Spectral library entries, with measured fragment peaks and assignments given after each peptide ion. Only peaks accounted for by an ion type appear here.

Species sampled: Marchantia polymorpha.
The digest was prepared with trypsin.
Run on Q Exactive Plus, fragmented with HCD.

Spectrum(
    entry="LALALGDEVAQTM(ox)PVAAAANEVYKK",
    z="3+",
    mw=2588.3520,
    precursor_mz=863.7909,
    mz_array=[129.102,147.112,157.133,169.133,185.128,197.128,200.102,256.164,275.208,285.155,298.211,302.097,341.253,369.248,401.165,438.268,454.338,482.333,630.849,704.366,754.889,780.424,783.423,809.921,810.410,818.920,822.438,851.462,854.437,882.491,903.970,922.496,968.493,993.533,1026.005,1045.520,1046.007,1054.517,1064.569,1079.061,1111.058,1114.579,1146.575,1260.691,1407.727,1508.769],
    intensity_array=[12,10,35,21,93,8,7,37,7,9,89,9,28,94,9,13,16,18,28,9,10,8,7,7,12,11,10,14,40,9,15,21,17,27,16,8,10,67,44,13,40,12,22,100,14,14],
    ann=["y(1)-H2O","y(1)","a(2)","int(PV-CO)","b(2)","int(PV)","int(AQ)","int(ALA)","y(2)","int(AAAA)","b(3)","int(GDE)","a(4)","b(4)","int(GDEV)","y(3)","a(5)","b(5)","y(12)++","y(13)++","y(14)++","y(6)","b(8)","y(15)-H2O++","y(15)-NH3++","y(15)++","y(16)-CH4SO++","y(7)","y(16)++","b(9)","y(17)++","y(8)","y(18)++","y(9)","y(19)++","y(20)-H2O++","y(20)-NH3++","y(20)++","y(10)","y(21)-CH4SO++","y(21)++","y(22)-CH4SO++","y(22)++","y(12)","y(13)","y(14)"]
)
P(correct): 0.99

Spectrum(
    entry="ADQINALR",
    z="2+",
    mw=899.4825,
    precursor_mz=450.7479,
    mz_array=[101.071,112.087,158.092,159.076,169.060,175.119,186.087,187.071,216.097,244.092,271.175,287.134,288.203,297.119,298.103,299.170,315.129,359.239,406.715,410.204,456.255,473.282,586.365,697.398,714.423,829.449],
    intensity_array=[47,2,4,22,3,32,5,35,3,18,5,3,14,5,3,6,28,18,3,3,14,100,74,24,36,8],
    ann=["immonium Q","immonium R-NH3","y(1)-NH3","a(2)","b(2)-H2O","y(1)","int(NA)","b(2)","int(DQ-CO)","int(DQ)","y(2)-NH3","a(3)","y(2)","b(3)-H2O","b(3)-NH3","int(INA)","b(3)","y(3)","y(7)-NH3++","b(4)-H2O","y(4)-NH3","y(4)","y(5)","y(6)-NH3","y(6)","y(7)"]
)
P(correct): 0.99

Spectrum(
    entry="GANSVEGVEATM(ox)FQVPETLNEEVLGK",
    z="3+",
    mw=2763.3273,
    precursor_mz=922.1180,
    mz_array=[101.071,120.081,129.102,147.112,199.107,204.134,227.102,249.088,276.134,312.129,317.218,328.148,330.140,401.210,411.197,412.184,416.284,423.168,429.209,524.212,540.240,545.327,605.818,614.823,696.326,697.310,714.340,788.418,901.501,1002.544,1228.639,1327.707],
    intensity_array=[6,21,7,5,6,16,9,4,8,8,7,5,6,5,13,4,4,6,6,5,5,4,7,45,6,6,7,8,7,12,100,9],
    ann=["a(2)","immonium F","y(1)-H2O","y(1)","int(PE-CO)","y(2)","int(PE)","int(TM(ox))","int(FQ)","b(4)-H2O","y(3)","int(PET)","b(4)","a(5)","b(5)-H2O","b(5)-NH3","y(4)","int(M(ox)FQ)","b(5)","int(TM(ox)FQ)","b(6)-H2O","y(5)","y(11)-H2O++","y(11)++","b(8)-H2O","b(8)-NH3","b(8)","y(7)","y(8)","y(9)","y(11)","y(12)"]
)
P(correct): 0.99

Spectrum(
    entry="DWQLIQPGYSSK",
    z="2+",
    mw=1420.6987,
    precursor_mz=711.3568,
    mz_array=[101.071,129.102,130.086,136.075,147.113,159.091,214.154,234.144,242.148,274.118,284.102,302.112,315.143,318.144,321.177,355.232,402.178,430.171,484.237,541.264,543.255,551.797,620.298,638.313,748.358,749.344,766.372,879.453,992.537],
    intensity_array=[36,22,6,16,15,10,4,5,10,42,14,39,6,5,13,7,5,49,5,5,23,12,5,100,17,37,11,32,22],
    ann=["immonium Q","y(1)-H2O","y(1)-NH3","immonium Y","y(1)","immonium W","int(QL-CO)","y(2)","int(QL)","a(2)","b(2)-H2O","b(2)","int(WQ)","int(PGY)","y(3)","int(QLI)","a(3)","b(3)","y(4)","y(5)","b(4)","y(10)-H2O++","y(6)-H2O","y(6)","y(7)-H2O","y(7)-NH3","y(7)","y(8)","y(9)"]
)
P(correct): 0.99

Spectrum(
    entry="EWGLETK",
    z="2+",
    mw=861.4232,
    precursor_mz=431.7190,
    mz_array=[101.108,102.055,129.102,130.086,143.118,147.112,159.091,171.112,230.149,243.133,248.160,288.134,298.118,300.155,355.139,358.684,359.192,377.202,401.202,490.285,529.297,547.307,733.385],
    intensity_array=[2,8,25,15,15,28,6,14,8,2,54,14,28,8,8,7,40,24,4,11,9,100,5],
    ann=["immonium K","a(1)","y(1)-H2O","y(1)-NH3","int(GL-CO)","y(1)","immonium W","int(GL)","y(2)-H2O","int(LE)","y(2)","a(2)","b(2)-H2O","int(GLE)","b(3)-H2O","y(6)-NH3++","y(3)-H2O","y(3)","int(GLET)","y(4)","y(5)-H2O","y(5)","y(6)"]
)
P(correct): 0.99